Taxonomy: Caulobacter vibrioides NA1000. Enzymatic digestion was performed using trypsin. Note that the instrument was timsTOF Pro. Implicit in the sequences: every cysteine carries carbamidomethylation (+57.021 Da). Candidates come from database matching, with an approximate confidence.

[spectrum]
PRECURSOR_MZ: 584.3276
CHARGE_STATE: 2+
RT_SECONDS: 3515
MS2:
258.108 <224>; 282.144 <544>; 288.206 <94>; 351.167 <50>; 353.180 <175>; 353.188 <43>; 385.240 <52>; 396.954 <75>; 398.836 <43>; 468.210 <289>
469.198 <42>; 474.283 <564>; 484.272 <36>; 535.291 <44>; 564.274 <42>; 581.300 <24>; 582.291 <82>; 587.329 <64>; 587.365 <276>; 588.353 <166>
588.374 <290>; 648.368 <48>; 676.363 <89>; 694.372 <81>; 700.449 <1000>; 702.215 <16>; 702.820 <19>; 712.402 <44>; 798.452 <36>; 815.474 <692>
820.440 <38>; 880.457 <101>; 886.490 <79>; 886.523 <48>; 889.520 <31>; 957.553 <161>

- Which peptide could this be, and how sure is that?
  [Gln->pyro-Glu]-QVAADLLWIR (firm, 99%)

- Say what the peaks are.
  y2 (288.206), y3 (474.283), y4 (587.365), y5 (700.449), y6 (815.474), y7 (886.523), y8 (957.553), b3 (282.144), b4 (353.180), b5 (468.210), b6 (581.300), b7 (694.372), b8 (880.457), y6-NH3 (798.452), b6-NH3 (564.274), b7-H2O (676.363), internal AAD (258.108)